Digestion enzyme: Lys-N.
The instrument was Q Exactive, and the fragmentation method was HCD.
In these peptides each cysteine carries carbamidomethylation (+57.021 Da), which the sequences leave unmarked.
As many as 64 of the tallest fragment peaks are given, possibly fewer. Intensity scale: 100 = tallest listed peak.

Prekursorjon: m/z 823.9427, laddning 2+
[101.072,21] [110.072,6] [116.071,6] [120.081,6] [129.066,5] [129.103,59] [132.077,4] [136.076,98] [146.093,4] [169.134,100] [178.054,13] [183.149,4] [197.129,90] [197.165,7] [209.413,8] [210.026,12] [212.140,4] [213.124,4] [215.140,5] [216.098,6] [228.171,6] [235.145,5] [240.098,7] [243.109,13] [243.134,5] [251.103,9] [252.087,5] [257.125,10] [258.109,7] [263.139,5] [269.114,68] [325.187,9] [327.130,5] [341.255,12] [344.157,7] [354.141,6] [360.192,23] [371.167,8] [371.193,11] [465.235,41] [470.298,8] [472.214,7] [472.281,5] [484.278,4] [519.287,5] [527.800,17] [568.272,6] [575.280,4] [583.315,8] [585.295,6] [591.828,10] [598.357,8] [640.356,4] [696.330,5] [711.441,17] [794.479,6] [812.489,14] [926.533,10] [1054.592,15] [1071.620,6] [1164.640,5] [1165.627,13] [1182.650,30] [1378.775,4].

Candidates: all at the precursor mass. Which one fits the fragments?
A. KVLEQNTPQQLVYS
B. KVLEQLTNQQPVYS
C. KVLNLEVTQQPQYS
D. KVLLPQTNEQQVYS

B, i.e. KVLEQLTNQQPVYS. Tally of matched b and y ions: 7 for A, 15 for B, 4 for C and 5 for D.

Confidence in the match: almost certain
Fragment ions: 101.072: immonium Q; 136.076: immonium Y; 169.134: internal PV-CO; 197.129: internal PV; 215.140: internal LT; 216.098: internal TN; 228.171: b2; 235.145: internal VY-CO; 240.098: internal EQ-H2O; 243.109: internal NQ; 243.134: internal LE; 251.103: y2-H2O; 257.125: internal QQ; 258.109: internal EQ; 263.139: internal VY; 269.114: y2; 325.187: internal QPV; 341.255: b3; 344.157: internal TNQ; 360.192: internal PVY; 371.167: internal NQQ; 371.193: internal LEQ; 465.235: y4; 470.298: b4; 472.214: internal TNQQ; 484.278: internal LEQL; 519.287: b9-NH3^2; 527.800: b9^2; 575.280: y5-H2O; 583.315: b10-NH3^2; 591.828: b10^2; 598.357: b5; 640.356: b11^2; 711.441: b6; 794.479: b7-H2O; 812.489: b7; 926.533: b8; 1054.592: b9; 1164.640: b10-H2O; 1165.627: b10-NH3; 1182.650: b10; 1378.775: b12